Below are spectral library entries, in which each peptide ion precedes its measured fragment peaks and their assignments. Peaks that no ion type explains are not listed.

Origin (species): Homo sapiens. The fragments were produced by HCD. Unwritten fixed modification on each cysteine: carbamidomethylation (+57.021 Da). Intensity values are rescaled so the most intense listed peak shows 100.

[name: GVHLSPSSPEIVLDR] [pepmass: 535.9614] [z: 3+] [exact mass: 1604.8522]
615.384/100 = y5
502.300/95 = y4
421.244/66 = y7²⁺
494.274/59 = b5
403.231/52 = y3
744.427/50 = y6
227.103/49 = int(PE)
175.119/36 = y1
841.482/35 = y7
294.157/34 = b3
765.390/31 = b8
747.381/30 = b8-H2O
991.488/28 = b10
407.241/28 = b4
199.108/24 = int(PE-CO)
726.417/14 = y6-H2O
340.188/11 = int(PEI)
660.346/11 = b7-H2O
110.072/10 = imm. H
678.357/10 = b7
412.236/10 = y7-H2O²⁺
276.146/10 = b3-H2O
185.165/8 = int(IV-CO)
290.145/8 = y2
338.183/8 = int(HLS)
476.263/8 = b5-H2O
737.395/7 = a8
251.151/7 = int(HL)
379.247/7 = a4
185.093/7 = int(SP)
374.194/6 = b8-H2O²⁺
296.167/6 = b6²⁺
129.103/6 = a2
213.160/6 = int(IV)
273.120/5 = y2-NH3
466.277/5 = a5
422.721/5 = b9-H2O²⁺
383.198/5 = b8²⁺
386.204/4 = y3-NH3
1104.582/4 = b11
215.141/4 = int(EI-CO)
243.134/4 = int(EI)
157.098/3 = b2
314.136/3 = int(SPE)
464.761/2 = y8²⁺
$$$$
P(correct): 99%